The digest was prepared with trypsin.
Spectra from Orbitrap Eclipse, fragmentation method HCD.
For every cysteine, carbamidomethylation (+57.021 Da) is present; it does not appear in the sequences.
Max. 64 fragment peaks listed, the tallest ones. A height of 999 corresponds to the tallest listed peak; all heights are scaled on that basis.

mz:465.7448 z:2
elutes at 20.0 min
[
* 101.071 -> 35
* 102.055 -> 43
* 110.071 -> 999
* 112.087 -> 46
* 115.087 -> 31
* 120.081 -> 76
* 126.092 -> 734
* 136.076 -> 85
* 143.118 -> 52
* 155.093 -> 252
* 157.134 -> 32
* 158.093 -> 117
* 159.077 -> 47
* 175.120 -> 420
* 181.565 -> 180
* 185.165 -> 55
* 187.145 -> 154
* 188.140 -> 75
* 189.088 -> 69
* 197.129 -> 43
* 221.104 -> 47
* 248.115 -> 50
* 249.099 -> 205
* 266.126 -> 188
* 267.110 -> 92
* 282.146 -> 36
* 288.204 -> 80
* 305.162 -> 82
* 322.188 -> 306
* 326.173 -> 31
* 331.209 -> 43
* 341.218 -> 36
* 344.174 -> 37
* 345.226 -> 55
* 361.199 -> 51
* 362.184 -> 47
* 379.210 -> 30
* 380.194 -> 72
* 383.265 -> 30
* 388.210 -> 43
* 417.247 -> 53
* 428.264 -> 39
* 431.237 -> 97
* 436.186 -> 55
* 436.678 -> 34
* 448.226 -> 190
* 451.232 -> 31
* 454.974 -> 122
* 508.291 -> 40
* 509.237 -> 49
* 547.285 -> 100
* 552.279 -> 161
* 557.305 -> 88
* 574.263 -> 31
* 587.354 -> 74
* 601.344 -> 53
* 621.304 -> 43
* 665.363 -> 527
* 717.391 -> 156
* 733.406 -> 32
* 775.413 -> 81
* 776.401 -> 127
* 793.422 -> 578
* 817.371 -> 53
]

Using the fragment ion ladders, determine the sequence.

Charge 2+ and m/z 465.7448 put the neutral mass of the precursor at 929.475 Da.

The y series is read from the C-terminus and starts from water plus a proton (19.018):
y1 175.120: +156.102 = R
y2 322.188: +147.068 = F
y3 451.232: +129.044 = E
y4 552.279: +101.047 = T
y5 665.363: +113.084 = L/I
y6 793.422: +128.059 = Q
From: last y ion; to: whole peptide (MH+); difference: 137.06 = H

b fragments, read from the N-terminus, starting with one proton (1.007):
b2 266.126: +265.119 = a gap that may be H + Q (this step gives no order)
b3 379.210: +113.084 = L/I

Answer: the peptide is HQLTEFR, with calculated mass 929.472 Da. The mass differences alone cannot distinguish L from I.

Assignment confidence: 99%
Fragment matches: 101.071 imm(Q), 102.055 imm(E), 110.071 imm(H), 112.087 imm(R-NH3), 120.081 imm(F), 158.093 y1-NH3, 175.120 y1, 248.115 b2-H2O, 249.099 b2-NH3, 266.126 b2, 305.162 y2-NH3, 322.188 y2, 361.199 b3-H2O, 362.184 b3-NH3, 379.210 b3, 388.210 y6-H2O 2+, 451.232 y3, 552.279 y4, 665.363 y5, 775.413 y6-H2O, 776.401 y6-NH3, 793.422 y6